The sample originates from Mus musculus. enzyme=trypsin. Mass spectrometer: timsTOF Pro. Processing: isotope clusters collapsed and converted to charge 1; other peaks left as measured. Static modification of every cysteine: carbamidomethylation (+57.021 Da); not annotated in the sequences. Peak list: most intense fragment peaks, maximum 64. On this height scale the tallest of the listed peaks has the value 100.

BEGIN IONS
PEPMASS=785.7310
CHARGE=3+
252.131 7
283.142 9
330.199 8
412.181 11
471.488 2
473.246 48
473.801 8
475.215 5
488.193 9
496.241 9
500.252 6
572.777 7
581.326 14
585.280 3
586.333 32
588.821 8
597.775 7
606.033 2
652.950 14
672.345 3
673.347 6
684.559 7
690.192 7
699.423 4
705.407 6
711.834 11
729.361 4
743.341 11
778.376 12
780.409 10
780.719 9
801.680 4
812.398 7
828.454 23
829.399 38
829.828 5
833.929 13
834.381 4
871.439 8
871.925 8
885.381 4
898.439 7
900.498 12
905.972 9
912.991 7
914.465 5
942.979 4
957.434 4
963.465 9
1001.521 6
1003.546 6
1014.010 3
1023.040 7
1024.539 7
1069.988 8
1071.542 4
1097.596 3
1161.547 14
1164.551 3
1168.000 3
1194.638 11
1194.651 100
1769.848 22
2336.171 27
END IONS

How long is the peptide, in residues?
Residue count: 21.

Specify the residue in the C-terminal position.
It is arginine (R).

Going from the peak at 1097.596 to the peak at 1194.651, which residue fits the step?
The observed gap, 97.055, agrees with the residue mass of proline (P), 97.053.

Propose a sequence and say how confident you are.
1) FYTFLKNSCPPTAELLGSPGR [0.99]

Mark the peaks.
y12 at 1194.651, y5 at 473.246, y6 at 586.333, y8 at 828.454, b15 at 1769.848, b9 at 1161.547, y16-NH3²⁺ at 833.929, y15²⁺ at 778.376, b3 at 412.181, internal-PPTAE at 496.241, a2 at 283.142, y12-H2O²⁺ at 588.821, y19²⁺ at 1023.040, b8 at 1001.521, b7 at 914.465, y7 at 699.423, b18²⁺ at 1014.010, b5 at 672.345, y11 at 1097.596

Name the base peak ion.
m/z 1194.651 represents y12, namely the last 12 residues (PPTAELLGSPGR), charge 1+.